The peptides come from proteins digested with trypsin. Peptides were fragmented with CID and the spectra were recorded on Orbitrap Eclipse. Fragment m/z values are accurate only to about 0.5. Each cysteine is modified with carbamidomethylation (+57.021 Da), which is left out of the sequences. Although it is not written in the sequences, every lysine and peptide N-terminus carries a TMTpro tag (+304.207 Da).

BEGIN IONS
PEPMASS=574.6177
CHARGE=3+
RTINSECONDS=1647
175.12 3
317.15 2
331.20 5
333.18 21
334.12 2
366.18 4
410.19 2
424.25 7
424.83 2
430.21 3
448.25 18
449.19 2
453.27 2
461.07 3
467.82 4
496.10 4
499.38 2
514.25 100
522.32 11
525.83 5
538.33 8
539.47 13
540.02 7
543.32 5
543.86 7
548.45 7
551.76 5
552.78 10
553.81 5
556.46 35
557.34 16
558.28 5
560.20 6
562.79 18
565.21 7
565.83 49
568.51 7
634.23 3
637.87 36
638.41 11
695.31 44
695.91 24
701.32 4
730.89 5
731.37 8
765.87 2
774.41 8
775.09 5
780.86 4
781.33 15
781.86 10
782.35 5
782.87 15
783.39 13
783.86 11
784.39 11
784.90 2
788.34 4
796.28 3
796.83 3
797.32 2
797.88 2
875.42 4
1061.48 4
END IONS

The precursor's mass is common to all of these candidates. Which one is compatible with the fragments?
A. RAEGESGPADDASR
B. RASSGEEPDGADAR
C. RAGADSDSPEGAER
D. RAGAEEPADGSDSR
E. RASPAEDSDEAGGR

Option: A; peptide: RAEGESGPADDASR.

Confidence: 99%
What each peak is:
175.12: y1
333.18: y3
366.18: y7++
448.25: y4
449.19: y4 iso1
514.25: b2-H2O
522.32: y11-H2O++
634.23: y6
637.87: b10++
695.31: b11++
730.89: b12++
731.37: y7
774.41: b13++
788.34: y8
875.42: y9
1061.48: y11